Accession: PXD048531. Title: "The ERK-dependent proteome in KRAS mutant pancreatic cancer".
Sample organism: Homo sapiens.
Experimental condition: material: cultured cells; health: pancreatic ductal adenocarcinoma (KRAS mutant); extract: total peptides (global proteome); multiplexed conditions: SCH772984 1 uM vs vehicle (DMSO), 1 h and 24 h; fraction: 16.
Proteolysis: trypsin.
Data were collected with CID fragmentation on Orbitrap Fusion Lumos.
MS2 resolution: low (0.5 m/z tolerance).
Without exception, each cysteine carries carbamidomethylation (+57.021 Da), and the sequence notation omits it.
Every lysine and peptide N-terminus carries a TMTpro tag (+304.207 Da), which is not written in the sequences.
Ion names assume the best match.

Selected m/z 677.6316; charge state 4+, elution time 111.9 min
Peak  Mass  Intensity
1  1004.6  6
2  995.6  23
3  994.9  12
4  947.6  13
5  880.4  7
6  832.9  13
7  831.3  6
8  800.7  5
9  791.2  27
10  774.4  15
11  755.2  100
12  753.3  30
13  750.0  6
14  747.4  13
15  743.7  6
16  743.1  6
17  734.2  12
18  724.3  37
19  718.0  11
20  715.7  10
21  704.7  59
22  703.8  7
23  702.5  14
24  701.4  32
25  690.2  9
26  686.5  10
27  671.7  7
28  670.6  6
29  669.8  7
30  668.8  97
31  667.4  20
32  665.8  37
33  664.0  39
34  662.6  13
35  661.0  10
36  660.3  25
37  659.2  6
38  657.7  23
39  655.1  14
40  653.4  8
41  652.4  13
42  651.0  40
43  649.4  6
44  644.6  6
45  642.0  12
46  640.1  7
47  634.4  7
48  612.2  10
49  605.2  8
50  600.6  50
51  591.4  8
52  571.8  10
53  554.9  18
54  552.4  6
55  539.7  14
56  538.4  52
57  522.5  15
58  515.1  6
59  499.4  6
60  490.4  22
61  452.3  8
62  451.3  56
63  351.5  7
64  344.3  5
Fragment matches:
451.3 y1 +K
538.4 y2 +S
701.4 y3 +Y
522.5 y6++ +QTL
600.6 y8++ +GV
651.0 y9++ +T
686.5 y10++ +A
743.1 y11++ +I
800.7 y12++ +D
634.4 b3 +IES
880.4 b5 +FV
668.8 b9++
704.7 b10++ +A
755.2 b11++ +T
832.9 b13++ +GV
947.6 b15++ +QT
642.0 y9-H2O++
774.4 b12-H2O++
452.3 y1 isotope
702.5 y3 isotope
ID: IESFVVEDIATGVQTLYSK
Est. probability: 0.99
Could also be: none
Mods: only the fixed ones | Mass error: -0.1 ppm | Matched intensity: 51% | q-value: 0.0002 | Species: Homo sapiens | Precursor neutral mass: 2706.497 Da | Order not fixed by the main ion series: I1-S3, F4-V5, V6-E7, G12-V13, Q14-T15